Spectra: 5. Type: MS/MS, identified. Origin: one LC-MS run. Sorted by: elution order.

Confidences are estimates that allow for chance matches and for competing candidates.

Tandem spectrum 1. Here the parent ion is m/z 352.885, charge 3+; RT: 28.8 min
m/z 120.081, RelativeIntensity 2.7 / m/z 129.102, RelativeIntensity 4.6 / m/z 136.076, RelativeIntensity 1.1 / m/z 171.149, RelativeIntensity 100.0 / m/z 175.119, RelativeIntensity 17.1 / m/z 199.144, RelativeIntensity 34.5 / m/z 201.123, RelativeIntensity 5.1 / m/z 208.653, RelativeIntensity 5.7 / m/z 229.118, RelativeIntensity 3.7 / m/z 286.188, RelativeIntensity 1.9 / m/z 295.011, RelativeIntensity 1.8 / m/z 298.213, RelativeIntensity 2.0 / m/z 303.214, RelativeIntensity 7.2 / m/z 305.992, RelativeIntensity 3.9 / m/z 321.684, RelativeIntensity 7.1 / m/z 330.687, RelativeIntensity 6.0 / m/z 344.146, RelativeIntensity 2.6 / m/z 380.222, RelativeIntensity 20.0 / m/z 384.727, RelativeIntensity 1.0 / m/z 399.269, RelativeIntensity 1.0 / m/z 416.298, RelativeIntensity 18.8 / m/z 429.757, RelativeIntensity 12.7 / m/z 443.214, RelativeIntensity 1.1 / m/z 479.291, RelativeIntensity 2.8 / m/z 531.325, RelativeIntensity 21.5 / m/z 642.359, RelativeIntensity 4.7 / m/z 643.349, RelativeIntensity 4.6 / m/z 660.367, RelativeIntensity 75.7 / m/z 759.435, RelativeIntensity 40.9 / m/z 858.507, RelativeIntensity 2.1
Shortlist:
* VVVVEDIKR, 0.99
Source protein: Transcription elongation factor A N-terminal and central domain-containing protein 2 (TCEANC2, Q96MN5) | Species: Homo sapiens
Peak identities:
175.119: y(1) +R
303.214: y(2) +K
416.298: y(3) +I
208.653: y(3)^2
531.325: y(4) +D
660.367: y(5) +E
330.687: y(5)^2
759.435: y(6) +V
380.222: y(6)^2
858.507: y(7) +V
429.757: y(7)^2
479.291: y(8)^2 +V
199.144: b(2) +VV
298.213: b(3) +V
286.188: y(2)-NH3
399.269: y(3)-NH3
642.359: y(5)-H2O
321.684: y(5)-H2O^2
171.149: a(2)
201.123: internal VE-CO
229.118: internal VE
344.146: internal VED
443.214: internal VVED

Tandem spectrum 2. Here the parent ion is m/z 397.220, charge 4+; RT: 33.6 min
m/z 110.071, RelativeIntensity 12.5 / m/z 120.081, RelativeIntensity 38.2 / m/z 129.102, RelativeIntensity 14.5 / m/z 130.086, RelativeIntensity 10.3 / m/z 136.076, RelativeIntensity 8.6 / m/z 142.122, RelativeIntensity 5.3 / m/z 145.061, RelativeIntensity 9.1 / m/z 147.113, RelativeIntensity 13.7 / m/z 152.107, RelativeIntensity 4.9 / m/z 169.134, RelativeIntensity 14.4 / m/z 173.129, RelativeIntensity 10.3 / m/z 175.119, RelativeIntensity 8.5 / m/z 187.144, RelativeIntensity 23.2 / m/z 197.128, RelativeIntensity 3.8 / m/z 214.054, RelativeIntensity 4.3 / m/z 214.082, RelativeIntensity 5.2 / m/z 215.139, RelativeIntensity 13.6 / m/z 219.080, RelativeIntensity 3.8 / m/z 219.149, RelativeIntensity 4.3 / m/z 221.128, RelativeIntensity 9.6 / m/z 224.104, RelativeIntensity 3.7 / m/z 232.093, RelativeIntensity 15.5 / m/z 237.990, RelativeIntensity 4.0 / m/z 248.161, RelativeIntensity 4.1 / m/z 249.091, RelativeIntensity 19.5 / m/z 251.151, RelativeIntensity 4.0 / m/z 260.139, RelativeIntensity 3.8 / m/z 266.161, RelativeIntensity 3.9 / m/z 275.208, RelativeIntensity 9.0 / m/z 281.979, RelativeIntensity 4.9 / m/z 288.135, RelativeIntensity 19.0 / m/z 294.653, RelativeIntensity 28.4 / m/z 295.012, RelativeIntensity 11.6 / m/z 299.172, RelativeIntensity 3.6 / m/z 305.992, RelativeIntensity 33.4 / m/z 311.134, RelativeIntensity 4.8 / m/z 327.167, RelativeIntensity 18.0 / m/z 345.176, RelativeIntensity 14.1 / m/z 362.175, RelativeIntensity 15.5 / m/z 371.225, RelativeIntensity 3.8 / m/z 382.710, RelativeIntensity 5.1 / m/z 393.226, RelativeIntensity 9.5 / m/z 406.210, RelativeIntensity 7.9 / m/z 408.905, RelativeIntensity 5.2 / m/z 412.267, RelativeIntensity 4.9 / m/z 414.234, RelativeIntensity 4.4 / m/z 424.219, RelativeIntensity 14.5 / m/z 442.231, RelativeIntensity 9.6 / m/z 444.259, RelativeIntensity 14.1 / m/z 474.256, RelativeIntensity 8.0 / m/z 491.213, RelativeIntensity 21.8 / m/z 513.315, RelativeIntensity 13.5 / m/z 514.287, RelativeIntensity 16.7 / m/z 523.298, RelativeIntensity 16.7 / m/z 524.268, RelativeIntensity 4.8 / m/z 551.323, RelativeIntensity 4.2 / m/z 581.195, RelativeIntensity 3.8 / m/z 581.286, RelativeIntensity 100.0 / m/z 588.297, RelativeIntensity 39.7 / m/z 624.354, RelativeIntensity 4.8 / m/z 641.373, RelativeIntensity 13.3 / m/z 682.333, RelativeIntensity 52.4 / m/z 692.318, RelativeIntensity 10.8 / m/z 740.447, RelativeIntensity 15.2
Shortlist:
* SGSLPVGTFVQTHKK, 0.90
Source protein: Transcription elongation factor A N-terminal and central domain-containing protein 2 (TCEANC2, Q96MN5) | Species: Homo sapiens
Peak identities:
147.113: y(1) +K
275.208: y(2) +K
412.267: y(3) +H
513.315: y(4) +T
641.373: y(5) +Q
740.447: y(6) +V
444.259: y(7)^2 +F
523.298: y(9)^2 +GT
145.061: b(2) +SG
232.093: b(3) +S
345.176: b(4) +L
442.231: b(5) +P
129.102: y(1)-H2O
130.086: y(1)-NH3
624.354: y(5)-NH3
514.287: y(9)-H2O^2
214.082: b(3)-H2O
327.167: b(4)-H2O
424.219: b(5)-H2O
414.234: a(5)
110.071: H immonium
120.081: F immonium

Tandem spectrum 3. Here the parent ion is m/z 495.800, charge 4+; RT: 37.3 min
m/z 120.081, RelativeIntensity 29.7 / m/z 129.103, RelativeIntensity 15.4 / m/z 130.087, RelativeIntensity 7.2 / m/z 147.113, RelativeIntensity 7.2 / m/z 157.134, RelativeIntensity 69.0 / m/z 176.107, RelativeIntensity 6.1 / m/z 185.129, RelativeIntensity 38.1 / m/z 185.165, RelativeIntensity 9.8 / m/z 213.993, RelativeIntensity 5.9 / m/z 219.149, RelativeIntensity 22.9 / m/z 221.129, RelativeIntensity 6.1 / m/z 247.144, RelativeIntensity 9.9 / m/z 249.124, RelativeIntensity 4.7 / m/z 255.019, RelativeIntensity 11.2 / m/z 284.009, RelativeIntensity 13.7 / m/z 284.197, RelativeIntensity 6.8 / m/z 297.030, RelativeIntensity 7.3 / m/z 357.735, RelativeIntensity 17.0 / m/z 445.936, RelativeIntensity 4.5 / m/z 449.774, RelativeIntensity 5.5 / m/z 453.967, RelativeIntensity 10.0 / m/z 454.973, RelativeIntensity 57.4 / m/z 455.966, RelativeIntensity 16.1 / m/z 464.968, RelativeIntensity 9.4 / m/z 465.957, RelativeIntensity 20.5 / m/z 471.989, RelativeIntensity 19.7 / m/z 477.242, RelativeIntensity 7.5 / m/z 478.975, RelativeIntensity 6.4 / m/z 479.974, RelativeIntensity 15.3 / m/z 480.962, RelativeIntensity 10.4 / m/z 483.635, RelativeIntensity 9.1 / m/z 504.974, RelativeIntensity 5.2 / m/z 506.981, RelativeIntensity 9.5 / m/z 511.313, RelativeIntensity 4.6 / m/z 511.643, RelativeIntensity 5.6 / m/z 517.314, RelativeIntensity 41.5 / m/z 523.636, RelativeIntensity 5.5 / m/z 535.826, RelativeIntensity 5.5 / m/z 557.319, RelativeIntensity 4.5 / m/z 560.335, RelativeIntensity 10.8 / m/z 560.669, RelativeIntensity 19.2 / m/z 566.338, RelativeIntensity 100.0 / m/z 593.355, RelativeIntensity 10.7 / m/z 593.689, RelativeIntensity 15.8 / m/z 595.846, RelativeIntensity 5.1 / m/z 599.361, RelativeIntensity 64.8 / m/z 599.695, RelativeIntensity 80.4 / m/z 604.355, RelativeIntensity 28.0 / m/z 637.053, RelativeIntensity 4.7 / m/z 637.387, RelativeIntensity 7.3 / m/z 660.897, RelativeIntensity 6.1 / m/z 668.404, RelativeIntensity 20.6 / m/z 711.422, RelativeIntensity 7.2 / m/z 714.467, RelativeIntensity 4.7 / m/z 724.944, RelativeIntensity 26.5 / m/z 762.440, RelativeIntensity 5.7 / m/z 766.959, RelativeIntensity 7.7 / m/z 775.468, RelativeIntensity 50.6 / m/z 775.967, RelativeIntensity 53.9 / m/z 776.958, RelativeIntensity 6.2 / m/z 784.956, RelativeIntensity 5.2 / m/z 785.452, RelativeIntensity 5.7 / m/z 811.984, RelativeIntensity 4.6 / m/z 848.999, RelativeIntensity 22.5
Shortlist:
* ALVFTLKHRAEIRAQVK, 0.90
Source protein: Transcription elongation factor A N-terminal and central domain-containing protein 2 (TCEANC2, Q96MN5) | Species: Homo sapiens
Peak identities:
147.113: y(1) +K
714.467: y(6)
357.735: y(6)^2
535.826: y(9)^2 +RAE
604.355: y(10)^2 +H
668.404: y(11)^2 +K
445.936: y(11)^3
724.944: y(12)^2 +L
483.635: y(12)^3
775.468: y(13)^2 +T
517.314: y(13)^3
848.999: y(14)^2 +F
566.338: y(14)^3
599.361: y(15)^3 +V
449.774: y(15)^4
637.053: y(16)^3 +L
185.129: b(2) +AL
284.197: b(3) +V
129.103: y(1)-H2O
130.087: y(1)-NH3
595.846: y(10)-NH3^2
766.959: y(13)-NH3^2
157.134: a(2)
219.149: internal VF-CO
221.129: internal FT-CO
247.144: internal VF
249.124: internal FT
120.081: F immonium
599.695: y(15)^3+i
637.387: y(16)^3+i
775.967: y(13)^2+i

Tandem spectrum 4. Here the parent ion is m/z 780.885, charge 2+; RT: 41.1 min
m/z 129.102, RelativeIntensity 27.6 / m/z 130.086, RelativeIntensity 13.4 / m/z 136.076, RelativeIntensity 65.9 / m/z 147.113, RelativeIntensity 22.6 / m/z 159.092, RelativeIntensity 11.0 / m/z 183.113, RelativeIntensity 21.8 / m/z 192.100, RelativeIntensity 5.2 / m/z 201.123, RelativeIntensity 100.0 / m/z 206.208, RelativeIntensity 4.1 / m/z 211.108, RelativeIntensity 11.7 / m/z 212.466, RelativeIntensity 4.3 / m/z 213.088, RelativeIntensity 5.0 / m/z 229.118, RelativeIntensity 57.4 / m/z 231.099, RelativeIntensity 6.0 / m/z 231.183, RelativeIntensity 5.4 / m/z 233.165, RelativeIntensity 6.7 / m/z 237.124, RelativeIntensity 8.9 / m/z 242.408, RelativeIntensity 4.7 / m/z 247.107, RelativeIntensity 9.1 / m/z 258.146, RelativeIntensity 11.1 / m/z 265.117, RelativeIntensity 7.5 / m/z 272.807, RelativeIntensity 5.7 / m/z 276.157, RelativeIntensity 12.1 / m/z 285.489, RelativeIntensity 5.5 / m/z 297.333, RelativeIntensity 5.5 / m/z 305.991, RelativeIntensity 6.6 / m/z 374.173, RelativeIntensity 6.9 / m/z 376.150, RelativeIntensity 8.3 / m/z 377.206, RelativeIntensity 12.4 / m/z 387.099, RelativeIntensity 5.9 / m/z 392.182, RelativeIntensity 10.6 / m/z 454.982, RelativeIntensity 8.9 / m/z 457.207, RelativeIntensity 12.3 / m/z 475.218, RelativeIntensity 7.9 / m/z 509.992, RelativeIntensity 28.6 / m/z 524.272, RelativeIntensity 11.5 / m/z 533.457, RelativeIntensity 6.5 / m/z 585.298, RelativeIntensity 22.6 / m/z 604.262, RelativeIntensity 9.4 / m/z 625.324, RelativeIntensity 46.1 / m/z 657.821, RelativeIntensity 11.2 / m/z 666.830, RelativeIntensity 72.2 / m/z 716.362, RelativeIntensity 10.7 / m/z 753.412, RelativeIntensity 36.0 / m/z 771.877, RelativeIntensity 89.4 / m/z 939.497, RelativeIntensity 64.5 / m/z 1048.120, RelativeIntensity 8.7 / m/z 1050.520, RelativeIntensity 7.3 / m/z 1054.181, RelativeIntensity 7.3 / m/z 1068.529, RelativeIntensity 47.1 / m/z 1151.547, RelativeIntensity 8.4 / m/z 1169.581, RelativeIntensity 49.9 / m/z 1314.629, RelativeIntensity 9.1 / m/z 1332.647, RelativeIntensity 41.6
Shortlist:
* EVYTEWKTFTEK, 0.99
Source protein: Transcription elongation factor A N-terminal and central domain-containing protein 2 (TCEANC2, Q96MN5) | Species: Homo sapiens
Peak identities:
147.113: y(1) +K
276.157: y(2) +E
377.206: y(3) +T
524.272: y(4) +F
625.324: y(5) +T
753.412: y(6) +K
939.497: y(7) +W
1068.529: y(8) +E
1169.581: y(9) +T
585.298: y(9)^2
1332.647: y(10) +Y
666.830: y(10)^2
716.362: y(11)^2 +V
229.118: b(2) +EV
392.182: b(3) +Y
129.102: y(1)-H2O
130.086: y(1)-NH3
258.146: y(2)-H2O
1050.520: y(8)-H2O
1314.629: y(10)-H2O
657.821: y(10)-H2O^2
211.108: b(2)-H2O
374.173: b(3)-H2O
475.218: b(4)-H2O
604.262: b(5)-H2O
201.123: a(2)
771.877: precursor-H2O^2
213.088: internal TE-H2O
231.099: internal TE
237.124: internal YT-CO
247.107: internal YT-H2O
265.117: internal YT
136.076: Y immonium
159.092: W immonium

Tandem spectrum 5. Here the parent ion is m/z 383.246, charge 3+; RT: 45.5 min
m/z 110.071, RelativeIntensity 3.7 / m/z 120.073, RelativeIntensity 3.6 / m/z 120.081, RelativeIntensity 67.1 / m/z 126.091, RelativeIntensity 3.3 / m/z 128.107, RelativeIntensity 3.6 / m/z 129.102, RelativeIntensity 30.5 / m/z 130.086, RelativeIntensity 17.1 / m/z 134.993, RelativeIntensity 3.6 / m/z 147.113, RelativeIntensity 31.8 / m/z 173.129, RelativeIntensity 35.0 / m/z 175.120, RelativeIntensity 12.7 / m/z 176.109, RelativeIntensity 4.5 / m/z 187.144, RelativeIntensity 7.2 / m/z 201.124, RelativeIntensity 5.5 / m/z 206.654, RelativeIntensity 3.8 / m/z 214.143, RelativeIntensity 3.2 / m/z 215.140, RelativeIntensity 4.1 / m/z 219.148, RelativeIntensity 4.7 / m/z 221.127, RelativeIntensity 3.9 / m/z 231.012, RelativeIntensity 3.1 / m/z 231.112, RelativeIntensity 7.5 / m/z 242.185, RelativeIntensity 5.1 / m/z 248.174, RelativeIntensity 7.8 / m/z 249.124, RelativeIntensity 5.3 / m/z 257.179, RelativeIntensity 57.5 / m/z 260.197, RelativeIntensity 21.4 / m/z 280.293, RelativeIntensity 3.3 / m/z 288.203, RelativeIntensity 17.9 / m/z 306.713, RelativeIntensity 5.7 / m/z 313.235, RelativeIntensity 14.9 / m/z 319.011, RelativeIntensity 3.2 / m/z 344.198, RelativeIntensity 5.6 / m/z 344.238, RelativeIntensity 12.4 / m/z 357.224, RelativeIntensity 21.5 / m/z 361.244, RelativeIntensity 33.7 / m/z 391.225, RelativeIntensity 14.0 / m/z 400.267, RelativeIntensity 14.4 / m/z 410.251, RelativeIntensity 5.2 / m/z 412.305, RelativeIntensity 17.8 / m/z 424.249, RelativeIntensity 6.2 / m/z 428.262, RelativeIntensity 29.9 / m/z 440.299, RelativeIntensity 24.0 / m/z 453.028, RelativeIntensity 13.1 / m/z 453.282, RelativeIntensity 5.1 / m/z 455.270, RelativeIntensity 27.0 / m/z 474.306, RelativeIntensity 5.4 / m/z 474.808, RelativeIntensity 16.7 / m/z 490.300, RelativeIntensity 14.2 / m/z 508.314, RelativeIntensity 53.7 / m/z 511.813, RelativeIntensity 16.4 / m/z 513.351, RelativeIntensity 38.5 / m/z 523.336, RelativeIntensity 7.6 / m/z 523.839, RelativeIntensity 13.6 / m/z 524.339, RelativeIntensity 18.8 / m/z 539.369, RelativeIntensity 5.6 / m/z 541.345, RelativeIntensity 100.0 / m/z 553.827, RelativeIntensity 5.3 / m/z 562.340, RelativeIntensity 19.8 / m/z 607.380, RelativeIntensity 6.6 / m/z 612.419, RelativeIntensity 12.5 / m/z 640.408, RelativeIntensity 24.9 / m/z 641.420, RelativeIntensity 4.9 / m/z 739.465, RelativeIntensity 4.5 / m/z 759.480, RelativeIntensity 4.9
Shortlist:
* TVRALVFTLK, 0.99
Source protein: Transcription elongation factor A N-terminal and central domain-containing protein 2 (TCEANC2, Q96MN5) | Species: Homo sapiens
Peak identities:
147.113: y(1) +K
260.197: y(2) +L
361.244: y(3) +T
508.314: y(4) +F
607.380: y(5) +V
474.306: y(8)^2 +RAL
523.839: y(9)^2 +V
201.124: b(2) +TV
357.224: b(3) +R
428.262: b(4) +A
541.345: b(5) +L
640.408: b(6) +V
129.102: y(1)-H2O
130.086: y(1)-NH3
242.185: y(2)-H2O
490.300: y(4)-H2O
410.251: b(4)-H2O
523.336: b(5)-H2O
173.129: a(2)
400.267: a(4)
513.351: a(5)
612.419: a(6)
187.144: internal TL-CO
215.140: internal TL
221.127: internal FT-CO
231.112: internal FT-H2O
249.124: internal FT
440.299: internal VRAL
120.081: F immonium

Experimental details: Taxonomy: Homo sapiens. Protease for the digest: trypsin. Fragmentation | HCD.